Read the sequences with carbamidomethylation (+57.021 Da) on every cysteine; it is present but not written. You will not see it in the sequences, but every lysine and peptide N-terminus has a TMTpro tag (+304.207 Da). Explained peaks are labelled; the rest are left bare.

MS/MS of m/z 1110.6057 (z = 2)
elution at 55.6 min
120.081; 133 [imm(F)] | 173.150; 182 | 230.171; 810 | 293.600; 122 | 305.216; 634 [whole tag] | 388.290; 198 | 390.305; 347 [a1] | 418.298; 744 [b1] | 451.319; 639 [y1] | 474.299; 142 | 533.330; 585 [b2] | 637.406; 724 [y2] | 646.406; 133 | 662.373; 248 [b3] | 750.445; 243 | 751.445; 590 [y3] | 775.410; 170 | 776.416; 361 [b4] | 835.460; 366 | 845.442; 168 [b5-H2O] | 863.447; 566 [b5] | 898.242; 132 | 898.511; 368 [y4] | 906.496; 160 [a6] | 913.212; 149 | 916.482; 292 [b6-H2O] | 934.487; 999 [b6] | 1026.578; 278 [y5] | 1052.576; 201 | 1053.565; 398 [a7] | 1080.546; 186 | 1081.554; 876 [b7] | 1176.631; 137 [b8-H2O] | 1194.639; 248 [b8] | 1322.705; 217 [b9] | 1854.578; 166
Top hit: LDENSAFLQFNWK
Match probability: 0.99
Calculated mass: 2219.1872 Da | Error: +4.3 ppm | Share of listed intensity explained: 75% | Protein match: Spectrin alpha chain, non-erythrocytic 1 (Sptan1, P16546) | Position in protein: 1972-1984 | Order not fixed by the main ion series: none

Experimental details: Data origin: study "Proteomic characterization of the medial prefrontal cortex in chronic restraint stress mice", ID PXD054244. Species of origin: Mus musculus. Sample details: material: medial prefrontal cortex. Enzyme: trypsin. Measurements were performed with Orbitrap Fusion Lumos as the instrument.